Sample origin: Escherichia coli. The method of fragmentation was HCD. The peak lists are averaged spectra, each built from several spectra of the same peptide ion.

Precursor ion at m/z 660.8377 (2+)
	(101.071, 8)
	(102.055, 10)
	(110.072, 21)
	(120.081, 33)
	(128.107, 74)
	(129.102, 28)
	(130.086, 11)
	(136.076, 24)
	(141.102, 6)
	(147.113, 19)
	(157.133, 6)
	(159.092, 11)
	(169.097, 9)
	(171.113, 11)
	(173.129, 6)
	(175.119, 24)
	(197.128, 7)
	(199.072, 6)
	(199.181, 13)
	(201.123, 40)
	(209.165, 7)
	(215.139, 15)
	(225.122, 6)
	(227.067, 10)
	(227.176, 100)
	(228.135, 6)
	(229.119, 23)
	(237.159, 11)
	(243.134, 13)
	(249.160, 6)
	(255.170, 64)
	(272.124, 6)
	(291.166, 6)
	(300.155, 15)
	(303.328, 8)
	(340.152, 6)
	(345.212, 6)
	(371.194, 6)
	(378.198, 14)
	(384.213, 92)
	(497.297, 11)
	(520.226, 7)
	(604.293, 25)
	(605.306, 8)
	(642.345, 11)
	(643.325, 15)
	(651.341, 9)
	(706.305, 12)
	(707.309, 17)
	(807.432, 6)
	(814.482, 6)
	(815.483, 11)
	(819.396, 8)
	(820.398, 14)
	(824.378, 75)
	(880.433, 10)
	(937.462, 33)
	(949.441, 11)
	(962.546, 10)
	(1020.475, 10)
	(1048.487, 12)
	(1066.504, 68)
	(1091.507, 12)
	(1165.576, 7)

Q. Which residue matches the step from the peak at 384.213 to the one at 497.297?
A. For a gap of 113.084, the match is leucine or isoleucine (L/I), with residue mass 113.084.

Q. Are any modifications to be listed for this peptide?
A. Yes, this peptide carries acetylation on the N-terminus.

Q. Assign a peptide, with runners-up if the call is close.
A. (ac)-IVEIYGPESSGK 99%

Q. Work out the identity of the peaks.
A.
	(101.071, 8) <?>
	(102.055, 10) <immonium E>
	(110.072, 21) <?>
	(120.081, 33) <?>
	(128.107, 74) <a1>
	(129.102, 28) <y1-18>
	(130.086, 11) <y1-17>
	(136.076, 24) <immonium Y>
	(141.102, 6) <?>
	(147.113, 19) <y1>
	(157.133, 6) <?>
	(159.092, 11) <?>
	(169.097, 9) <?>
	(171.113, 11) <?>
	(173.129, 6) <?>
	(175.119, 24) <?>
	(197.128, 7) <?>
	(199.072, 6) <?>
	(199.181, 13) <?>
	(201.123, 40) <internal-VE-28>
	(209.165, 7) <?>
	(215.139, 15) <internal-EI-28>
	(225.122, 6) <internal-EI-18>
	(227.067, 10) <?>
	(227.176, 100) <a2>
	(228.135, 6) <?>
	(229.119, 23) <internal-VE>
	(237.159, 11) <b2-18>
	(243.134, 13) <internal-EI>
	(249.160, 6) <?>
	(255.170, 64) <b2>
	(272.124, 6) <?>
	(291.166, 6) <y3>
	(300.155, 15) <?>
	(303.328, 8) <?>
	(340.152, 6) <?>
	(345.212, 6) <?>
	(371.194, 6) <?>
	(378.198, 14) <y4>
	(384.213, 92) <b3>
	(497.297, 11) <b4>
	(520.226, 7) <?>
	(604.293, 25) <y6>
	(605.306, 8) <y6 isotope>
	(642.345, 11) <b5-18>
	(643.325, 15) <?>
	(651.341, 9) <?>
	(706.305, 12) <?>
	(707.309, 17) <?>
	(807.432, 6) <?>
	(814.482, 6) <?>
	(815.483, 11) <?>
	(819.396, 8) <?>
	(820.398, 14) <?>
	(824.378, 75) <y8>
	(880.433, 10) <?>
	(937.462, 33) <y9>
	(949.441, 11) <?>
	(962.546, 10) <?>
	(1020.475, 10) <?>
	(1048.487, 12) <y10-18>
	(1066.504, 68) <y10>
	(1091.507, 12) <?>
	(1165.576, 7) <y11>

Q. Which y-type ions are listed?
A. y1, y3, y4, y6, y8, y9, y10 and y11.